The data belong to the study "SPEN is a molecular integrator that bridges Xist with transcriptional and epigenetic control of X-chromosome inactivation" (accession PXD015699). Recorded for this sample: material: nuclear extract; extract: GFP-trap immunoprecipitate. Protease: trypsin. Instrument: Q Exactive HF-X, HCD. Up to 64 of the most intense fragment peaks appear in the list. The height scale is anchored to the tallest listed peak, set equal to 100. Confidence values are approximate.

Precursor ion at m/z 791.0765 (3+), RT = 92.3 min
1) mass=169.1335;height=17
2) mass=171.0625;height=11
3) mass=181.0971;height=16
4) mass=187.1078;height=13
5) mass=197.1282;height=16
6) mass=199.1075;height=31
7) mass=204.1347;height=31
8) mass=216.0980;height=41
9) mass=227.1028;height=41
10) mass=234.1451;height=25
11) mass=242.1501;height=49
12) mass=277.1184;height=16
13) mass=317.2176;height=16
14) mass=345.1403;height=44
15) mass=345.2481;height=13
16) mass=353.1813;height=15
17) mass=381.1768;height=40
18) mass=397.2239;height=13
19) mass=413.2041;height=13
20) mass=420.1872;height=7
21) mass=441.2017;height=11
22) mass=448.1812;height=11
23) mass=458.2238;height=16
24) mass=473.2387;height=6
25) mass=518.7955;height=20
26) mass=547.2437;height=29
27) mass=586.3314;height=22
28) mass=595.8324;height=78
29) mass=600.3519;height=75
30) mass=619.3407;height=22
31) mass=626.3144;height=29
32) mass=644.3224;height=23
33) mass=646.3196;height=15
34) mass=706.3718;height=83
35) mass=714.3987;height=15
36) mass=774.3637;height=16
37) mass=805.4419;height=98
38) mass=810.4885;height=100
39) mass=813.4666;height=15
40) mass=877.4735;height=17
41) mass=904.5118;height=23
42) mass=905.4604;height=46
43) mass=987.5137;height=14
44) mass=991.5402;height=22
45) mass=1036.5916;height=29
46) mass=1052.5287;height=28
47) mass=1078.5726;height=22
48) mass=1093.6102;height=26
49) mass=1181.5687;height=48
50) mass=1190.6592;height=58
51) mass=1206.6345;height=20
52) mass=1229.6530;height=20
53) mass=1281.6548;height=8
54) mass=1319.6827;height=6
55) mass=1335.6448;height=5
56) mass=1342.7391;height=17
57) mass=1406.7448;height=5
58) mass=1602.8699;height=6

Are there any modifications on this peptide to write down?
No, there is none to report.

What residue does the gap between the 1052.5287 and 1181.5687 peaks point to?
Gap: 129.0400 | Match: glutamate (E) | Residue mass: 129.0426

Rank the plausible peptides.
1. KSNLMMSLFEPGPEPLPWLGK: 99%

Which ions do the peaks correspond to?
187.1078 y2-NH3, 199.1075 b2-NH3, 204.1347 y2, 227.1028 int. EP, 277.1184 int. FE, 317.2176 y3, 381.1768 int. EPGP, 397.2239 int. LPW, 518.7955 y9++, 595.8324 y11++, 600.3519 y5, 774.3637 b7-H2O, 810.4885 y7, 905.4604 b8, 1036.5916 y9, 1052.5287 b9, 1093.6102 y10, 1181.5687 b10, 1190.6592 y11, 1335.6448 b12

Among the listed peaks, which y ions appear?
y2, y3, y5, y7, y9, y10 and y11.

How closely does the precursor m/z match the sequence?
Against the calculated m/z of 791.0778, the error is -1.7 ppm.

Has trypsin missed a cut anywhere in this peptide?
Cleavage did not occur after K1; the total is 1.